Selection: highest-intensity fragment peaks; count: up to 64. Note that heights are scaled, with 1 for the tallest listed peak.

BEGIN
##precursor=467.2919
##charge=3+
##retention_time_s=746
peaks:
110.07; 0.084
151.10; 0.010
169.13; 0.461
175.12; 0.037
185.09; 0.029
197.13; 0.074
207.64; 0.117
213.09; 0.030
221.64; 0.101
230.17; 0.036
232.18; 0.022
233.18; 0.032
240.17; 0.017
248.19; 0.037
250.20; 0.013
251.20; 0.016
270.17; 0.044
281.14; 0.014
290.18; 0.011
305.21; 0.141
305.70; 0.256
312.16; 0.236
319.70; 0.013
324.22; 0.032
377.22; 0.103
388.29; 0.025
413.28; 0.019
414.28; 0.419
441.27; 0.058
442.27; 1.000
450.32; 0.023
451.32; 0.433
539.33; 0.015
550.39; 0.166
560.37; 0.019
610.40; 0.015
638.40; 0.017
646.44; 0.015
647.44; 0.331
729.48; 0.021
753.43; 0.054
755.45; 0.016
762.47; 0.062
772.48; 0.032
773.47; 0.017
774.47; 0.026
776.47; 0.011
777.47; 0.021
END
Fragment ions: {"110.07": "Imm-H", "169.13": "int. PV-CO", "185.09": "int. DP-CO", "197.13": "int. PV", "213.09": "int. DP", "221.64": "b1++", "270.17": "b2++", "305.21": "whole tag", "312.16": "int. PVD", "319.70": "b3++", "324.22": "y3++", "377.22": "b4++", "414.28": "a1+", "442.27": "b1+", "451.32": "y1+", "539.33": "b2+", "550.39": "y2+", "610.40": "a3+", "638.40": "b3+", "647.44": "y3+", "753.43": "b4+", "762.47": "y4+"}
Proposed sequence: [+304.2071]-HPVDPVK[+304.2071]
P(correct): 0.99
PTMs: a TMTpro tag on the N-terminus and a TMTpro tag on K7 | Share of listed intensity explained: 81% | Bond coverage: 6 of 6 | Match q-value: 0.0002 | Protein: Splicing regulator ARVCF (Arvcf, P98203) | Residues: 371-377 | Protein's organism: Mus musculus | Order not shown by the fragments: none

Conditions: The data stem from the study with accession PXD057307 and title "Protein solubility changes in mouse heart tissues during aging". The sample was prepared from Mus musculus. The sample: material: heart tissue; fraction: 31. Digest: trypsin. Precursors were fragmented using HCD; instrument: Q Exactive HF.